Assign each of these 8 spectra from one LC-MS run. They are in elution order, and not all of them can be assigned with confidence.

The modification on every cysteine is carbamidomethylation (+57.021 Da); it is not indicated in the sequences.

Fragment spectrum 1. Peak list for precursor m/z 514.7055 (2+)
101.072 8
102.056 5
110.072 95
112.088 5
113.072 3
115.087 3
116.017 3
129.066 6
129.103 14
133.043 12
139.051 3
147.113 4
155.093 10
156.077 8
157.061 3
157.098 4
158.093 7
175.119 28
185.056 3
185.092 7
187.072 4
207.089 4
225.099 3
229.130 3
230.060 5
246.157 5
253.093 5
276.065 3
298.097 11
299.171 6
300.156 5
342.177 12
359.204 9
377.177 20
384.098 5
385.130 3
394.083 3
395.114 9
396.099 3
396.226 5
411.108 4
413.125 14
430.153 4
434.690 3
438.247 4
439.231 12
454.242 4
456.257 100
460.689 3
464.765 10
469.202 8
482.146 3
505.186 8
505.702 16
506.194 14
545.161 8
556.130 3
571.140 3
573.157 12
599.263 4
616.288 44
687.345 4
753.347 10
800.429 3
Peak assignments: 110.072: Imm-H | 112.088: Imm-R-NH3 | 133.043: a1 | 157.098: P(+15.99)A-CO internal | 158.093: y1-NH3 | 175.119: y1 | 185.092: P(+15.99)A internal | 225.099: DH-CO internal | 229.130: y2-NH3 | 246.157: y2 | 253.093: DH internal | 276.065: b2 | 298.097: HC internal | 342.177: y3-NH3 | 359.204: y3 | 377.177: y6^2+ | 385.130: a3 | 395.114: b3-H2O | 413.125: b3 | 434.690: y7^2+ | 438.247: y4-H2O | 439.231: y4-NH3 | 456.257: y4 | 505.702: p-H2O^2+ | 506.194: p-NH3^2+ | 545.161: a4 | 573.157: b4 | 599.263: y5-NH3 | 616.288: y5 | 753.347: y6
Putative peptide: CDHCPP(+15.99)AR
Chance of being right: 75%
Lower-ranked matches: something unlisted [25%]
Precursor neutral mass: 1027.396 Da

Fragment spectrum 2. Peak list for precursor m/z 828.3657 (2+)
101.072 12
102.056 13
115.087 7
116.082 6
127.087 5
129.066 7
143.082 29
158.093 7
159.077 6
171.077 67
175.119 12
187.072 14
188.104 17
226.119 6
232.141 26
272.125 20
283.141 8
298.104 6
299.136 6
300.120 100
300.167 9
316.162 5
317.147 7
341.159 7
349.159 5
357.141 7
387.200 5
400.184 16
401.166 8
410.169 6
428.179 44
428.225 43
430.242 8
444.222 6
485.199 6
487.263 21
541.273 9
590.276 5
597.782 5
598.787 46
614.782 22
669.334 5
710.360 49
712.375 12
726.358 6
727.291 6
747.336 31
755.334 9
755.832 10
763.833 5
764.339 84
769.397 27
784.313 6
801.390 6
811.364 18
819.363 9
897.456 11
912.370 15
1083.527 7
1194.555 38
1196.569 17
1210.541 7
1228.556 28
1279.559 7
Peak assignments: no ion series assigned
Putative peptide: unassigned
Precursor neutral mass: 1654.717 Da

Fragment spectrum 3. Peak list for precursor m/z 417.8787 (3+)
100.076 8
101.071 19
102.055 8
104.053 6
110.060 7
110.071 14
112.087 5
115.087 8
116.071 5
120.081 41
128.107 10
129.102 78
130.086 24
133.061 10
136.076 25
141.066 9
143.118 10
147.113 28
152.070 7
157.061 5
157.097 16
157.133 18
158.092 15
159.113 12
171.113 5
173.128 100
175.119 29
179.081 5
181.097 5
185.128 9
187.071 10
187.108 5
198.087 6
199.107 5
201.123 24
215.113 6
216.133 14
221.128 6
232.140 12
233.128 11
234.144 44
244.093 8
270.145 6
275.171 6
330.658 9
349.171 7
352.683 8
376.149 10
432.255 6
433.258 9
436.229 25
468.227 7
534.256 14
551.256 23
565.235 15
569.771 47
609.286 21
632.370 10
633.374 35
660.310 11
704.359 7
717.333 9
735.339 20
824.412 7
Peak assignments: 101.071: Imm-Q | 129.102: y1-H2O | 130.086: y1-NH3 | 136.076: Imm-Y | 147.113: y1 | 157.133: a2 | 185.128: b2 | 216.133: y2-H2O | 234.144: y2 | 349.171: y3 | 376.149: PYD internal | 468.227: y8-NH3^2+ | 534.256: y9^2+ | 569.771: y10^2+ | 609.286: y5 | 824.412: y7
Putative peptide: IADQSKPYDSK
Chance of being right: 99%
Monoisotopic mass: 1250.6143 Da; Source protein: Myosin heavy chain B (MHC B), putative (Bm3307, A0A4E9FJB5); Precursor neutral mass: 1250.614 Da; Cleavage: one end was not made by the enzyme

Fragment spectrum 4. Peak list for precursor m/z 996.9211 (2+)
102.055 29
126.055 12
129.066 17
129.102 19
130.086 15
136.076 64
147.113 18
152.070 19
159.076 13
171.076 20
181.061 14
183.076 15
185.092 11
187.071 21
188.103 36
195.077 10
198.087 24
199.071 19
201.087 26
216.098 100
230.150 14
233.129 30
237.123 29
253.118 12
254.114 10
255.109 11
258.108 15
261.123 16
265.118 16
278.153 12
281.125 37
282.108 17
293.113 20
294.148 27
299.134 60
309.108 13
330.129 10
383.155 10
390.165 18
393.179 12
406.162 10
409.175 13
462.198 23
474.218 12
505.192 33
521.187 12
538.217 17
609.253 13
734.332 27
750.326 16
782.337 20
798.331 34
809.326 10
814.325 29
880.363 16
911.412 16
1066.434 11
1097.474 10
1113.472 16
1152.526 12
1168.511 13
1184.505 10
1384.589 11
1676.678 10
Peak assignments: 102.055: Imm-E | 129.066: AG internal | 129.102: y1-H2O | 130.086: y1-NH3 | 136.076: Imm-Y | 147.113: y1 | 159.076: GE-CO internal | 183.076: EA-H2O internal | 187.071: GE internal | 188.103: a2 | 198.087: b2-H2O | 199.071: b2-NH3 | 201.087: EA internal | 216.098: b2 | 230.150: y2-CH4SO | 237.123: TY-CO internal | 258.108: EAG internal | 265.118: TY internal | 293.113: YE internal | 294.148: y2 | 299.134: b3-H2O | 330.129: EAE internal | 406.162: P(+15.99)YE internal | 409.175: y3 | 462.198: b4-H2O | 474.218: y4-CH4SO | 521.187: y4-NH3 | 538.217: y4 | 609.253: b5 | 750.326: y6-CH4SO | 809.326: b7 | 814.325: y6 | 880.363: b8 | 1066.434: b10 | 1113.472: y9 | 1184.505: y10 | 1384.589: y12 | 1676.678: y14
Putative peptide: NTTYEAEAGELP(+15.99)YEDM(+15.99)K
Chance of being right: 65%
Lower-ranked matches: something unlisted [35%]
Precursor neutral mass: 1991.828 Da

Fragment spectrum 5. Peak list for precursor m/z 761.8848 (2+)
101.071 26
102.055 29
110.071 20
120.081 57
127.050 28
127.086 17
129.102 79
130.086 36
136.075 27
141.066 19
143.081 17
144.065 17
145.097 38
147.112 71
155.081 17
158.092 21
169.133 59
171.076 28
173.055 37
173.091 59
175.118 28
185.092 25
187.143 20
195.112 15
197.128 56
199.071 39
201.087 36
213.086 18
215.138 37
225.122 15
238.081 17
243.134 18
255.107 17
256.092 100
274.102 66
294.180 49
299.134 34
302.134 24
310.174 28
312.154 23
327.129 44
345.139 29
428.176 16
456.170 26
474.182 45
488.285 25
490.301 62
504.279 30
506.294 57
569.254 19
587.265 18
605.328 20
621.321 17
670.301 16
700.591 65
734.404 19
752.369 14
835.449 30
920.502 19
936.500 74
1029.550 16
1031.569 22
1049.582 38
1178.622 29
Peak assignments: 102.055: Imm-E | 120.081: Imm-F | 129.102: y1-H2O | 130.086: y1-NH3 | 145.097: TA-CO internal | 147.112: y1 | 155.081: TA-H2O internal | 173.055: b2 | 173.091: TA internal | 187.143: LT-CO internal | 197.128: LT-H2O internal | 201.087: AE internal | 215.138: LT internal | 225.122: EL-H2O internal | 243.134: EL internal | 256.092: b3-H2O | 274.102: b3 | 294.180: y2 | 302.134: TAE internal | 327.129: b4-H2O | 345.139: b4 | 456.170: b5-H2O | 474.182: b5 | 488.285: y4-H2O | 506.294: y4 | 569.254: b6-H2O | 587.265: b6 | 621.321: y5 | 670.301: b7-H2O | 734.404: y6 | 835.449: y7 | 936.500: y8 | 1031.569: y9-H2O | 1049.582: y9 | 1178.622: y10
Putative peptide: GDTAELTTIDP(+15.99)VFK
Chance of being right: 70%
Lower-ranked matches: something unlisted [30%]
Precursor neutral mass: 1521.755 Da

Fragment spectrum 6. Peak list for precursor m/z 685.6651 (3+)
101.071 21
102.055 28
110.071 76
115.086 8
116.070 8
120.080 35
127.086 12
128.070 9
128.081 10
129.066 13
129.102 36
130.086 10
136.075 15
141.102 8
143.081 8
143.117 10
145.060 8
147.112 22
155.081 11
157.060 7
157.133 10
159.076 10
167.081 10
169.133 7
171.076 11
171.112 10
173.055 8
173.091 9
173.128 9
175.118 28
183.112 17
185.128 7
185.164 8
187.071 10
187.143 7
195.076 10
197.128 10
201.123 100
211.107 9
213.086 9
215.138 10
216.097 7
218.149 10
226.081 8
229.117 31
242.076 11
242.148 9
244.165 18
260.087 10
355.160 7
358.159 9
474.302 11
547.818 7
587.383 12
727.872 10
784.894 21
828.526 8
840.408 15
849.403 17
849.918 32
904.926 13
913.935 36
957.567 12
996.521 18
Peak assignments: 101.071: Imm-Q | 102.055: Imm-E | 110.071: Imm-H | 175.118: y1 | 201.123: a2 | 211.107: b2-H2O | 229.117: b2 | 242.148: LQ internal | 358.159: b3 | 474.302: y4 | 547.818: y9^2+ | 587.383: y5 | 727.872: y12^2+ | 784.894: y13^2+ | 828.526: y7 | 840.408: y14-H2O^2+ | 904.926: y15-H2O^2+ | 913.935: y15^2+ | 957.567: y8
Putative peptide: DLEENNMN(+0.98)HELQISVLR
Chance of being right: 45%
Lower-ranked matches: DLEENN(+0.98)MNHELQISVLR [45%]
Source protein: BMA-MYO-3 (Bma-myo-3, A0A1P6BIP7); Precursor neutral mass: 2053.973 Da

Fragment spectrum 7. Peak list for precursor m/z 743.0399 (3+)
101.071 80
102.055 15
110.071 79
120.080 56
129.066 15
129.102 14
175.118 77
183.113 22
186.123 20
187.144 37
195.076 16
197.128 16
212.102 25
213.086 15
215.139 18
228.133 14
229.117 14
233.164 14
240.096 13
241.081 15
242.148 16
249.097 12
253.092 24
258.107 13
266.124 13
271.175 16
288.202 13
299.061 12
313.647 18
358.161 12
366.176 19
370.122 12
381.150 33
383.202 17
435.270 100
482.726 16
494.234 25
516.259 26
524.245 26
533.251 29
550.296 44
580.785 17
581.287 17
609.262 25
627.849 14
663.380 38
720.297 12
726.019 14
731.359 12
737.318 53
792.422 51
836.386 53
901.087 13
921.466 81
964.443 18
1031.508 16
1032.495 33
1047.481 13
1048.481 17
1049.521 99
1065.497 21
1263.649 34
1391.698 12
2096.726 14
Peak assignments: 101.071: Imm-Q | 102.055: Imm-E | 110.071: Imm-H | 120.080: Imm-F | 175.118: y1 | 187.144: TL-CO internal | 197.128: TL-H2O internal | 215.139: TL internal | 228.133: QV internal | 229.117: b2 | 240.096: QE-H2O internal | 242.148: LQ internal | 253.092: DH internal | 258.107: QE internal | 266.124: HQ internal | 271.175: y2-NH3 | 288.202: y2 | 358.161: EID internal | 366.176: b3 | 381.150: DHQ internal | 435.270: y3 | 482.726: b8^2+ | 494.234: b4 | 516.259: y8-H2O^2+ | 524.245: b9-H2O^2+ | 533.251: b9^2+ | 550.296: y4 | 580.785: b10-H2O^2+ | 581.287: b10-H2O^2+ isotope | 609.262: b5 | 663.380: y5 | 720.297: b6-NH3 | 737.318: b6 | 792.422: y6 | 836.386: b7 | 921.466: y7 | 964.443: b8 | 1031.508: y8-H2O | 1032.495: y8-NH3 | 1047.481: b9-H2O | 1049.521: y8 | 1065.497: b9 | 1263.649: y10
Putative peptide: IDHQN(+0.98)QVQTLQEEIDFIR
Chance of being right: 98%
Monoisotopic mass: 2226.0917 Da; Precursor neutral mass: 2226.098 Da

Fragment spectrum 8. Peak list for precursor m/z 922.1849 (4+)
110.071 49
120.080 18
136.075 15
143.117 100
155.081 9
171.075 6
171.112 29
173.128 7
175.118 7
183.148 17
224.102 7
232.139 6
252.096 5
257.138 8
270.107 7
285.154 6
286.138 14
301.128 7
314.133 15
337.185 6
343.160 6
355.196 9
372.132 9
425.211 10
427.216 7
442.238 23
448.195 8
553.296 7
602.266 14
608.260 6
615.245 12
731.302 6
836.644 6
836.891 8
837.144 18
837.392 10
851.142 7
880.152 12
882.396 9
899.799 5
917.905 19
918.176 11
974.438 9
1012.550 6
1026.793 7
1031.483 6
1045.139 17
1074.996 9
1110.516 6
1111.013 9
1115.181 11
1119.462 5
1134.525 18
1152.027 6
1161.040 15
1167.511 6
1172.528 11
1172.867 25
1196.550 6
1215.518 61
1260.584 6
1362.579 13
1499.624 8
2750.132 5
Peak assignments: 110.071: Imm-H | 120.080: Imm-F | 136.075: Imm-Y | 143.117: a2 | 155.081: GP internal | 171.075: P(+15.99)G internal | 171.112: b2 | 175.118: y1 | 232.139: y2 | 270.107: DGP internal | 285.154: IGN internal | 286.138: b3 | 301.128: YH internal | 343.160: b4 | 372.132: PGGC internal | 425.211: y4-NH3 | 442.238: y4 | 448.195: YHF internal | 553.296: b6 | 602.266: y5 | 608.260: y11^2+ | 731.302: y6 | 917.905: y16^2+ | 974.438: y17^2+ | 1045.139: y30^3+ | 1115.181: y32^3+ | 1172.528: y34^3+ | 1172.867: y34^3+ isotope | 1215.518: y11 | 1362.579: y12 | 1499.624: y13
Putative peptide: GIDGPIGNDGRDGASGVSLLATYHFPGGCIECPP(+15.99)GR
Chance of being right: 35%
Lower-ranked matches: something unlisted [65%]
Precursor neutral mass: 3684.710 Da

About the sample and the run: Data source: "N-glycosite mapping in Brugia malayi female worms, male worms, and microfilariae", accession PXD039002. The sample is from Brugia malayi. Sample details: material: whole worms; time: adult male; treatment: PNGase F deglycosylation in 18O water; extract: total tryptic peptides (no enrichment). The peptides come from proteins digested with trypsin. Measured on Q Exactive.